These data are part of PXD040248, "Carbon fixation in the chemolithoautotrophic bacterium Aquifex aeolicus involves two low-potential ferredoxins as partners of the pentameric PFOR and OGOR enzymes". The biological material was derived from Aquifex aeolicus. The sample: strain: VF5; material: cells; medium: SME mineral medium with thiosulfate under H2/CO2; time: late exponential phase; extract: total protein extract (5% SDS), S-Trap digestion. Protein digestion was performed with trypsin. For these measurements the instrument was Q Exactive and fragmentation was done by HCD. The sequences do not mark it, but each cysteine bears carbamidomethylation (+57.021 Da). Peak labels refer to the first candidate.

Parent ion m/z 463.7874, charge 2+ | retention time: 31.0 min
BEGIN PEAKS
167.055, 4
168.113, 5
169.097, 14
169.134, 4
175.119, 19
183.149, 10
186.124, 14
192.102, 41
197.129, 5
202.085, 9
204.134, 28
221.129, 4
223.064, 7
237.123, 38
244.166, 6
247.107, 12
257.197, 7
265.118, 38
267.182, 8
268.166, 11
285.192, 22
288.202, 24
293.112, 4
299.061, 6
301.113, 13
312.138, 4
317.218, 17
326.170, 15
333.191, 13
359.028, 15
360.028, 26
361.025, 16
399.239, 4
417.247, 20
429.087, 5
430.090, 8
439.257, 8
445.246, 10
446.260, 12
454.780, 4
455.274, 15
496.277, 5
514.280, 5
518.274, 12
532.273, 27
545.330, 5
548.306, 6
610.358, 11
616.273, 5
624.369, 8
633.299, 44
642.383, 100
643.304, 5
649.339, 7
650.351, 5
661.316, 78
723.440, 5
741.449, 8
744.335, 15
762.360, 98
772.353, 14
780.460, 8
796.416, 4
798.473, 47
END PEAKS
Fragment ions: 204.134: y2 | 317.218: y3 | 446.260: y4 | 545.330: y5 | 642.383: y6 | 741.449: y7 | 798.473: y8 | 186.124: b2 | 285.192: b3 | 610.358: b6 | 723.440: b7 | 780.460: b8 | 624.369: y6-H2O | 168.113: b2-H2O | 169.097: b2-NH3 | 267.182: b3-H2O | 268.166: b3-NH3 | 257.197: a3 | 454.780: parent-H2O++ | 455.274: parent-NH3++ | 326.170: internal PVE | 439.257: internal PVEL | 496.277: internal PVELG
Interpretation: KGVPVELGK
Posterior probability: 99%
PTMs: none | Chemical formula: C42H75N11O12 | Calculated monoisotopic mass: 925.5597 Da | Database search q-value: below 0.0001 | Taxon: Aquifex aeolicus
Likely interfering peptide: YTEDEIR, 2+, precursor 463.22. Ions: 175.119: y1 | 265.118: b2 | 288.202: y2 | 417.247: y3 | 532.273: y4 | 661.316: y5 | 762.360: y6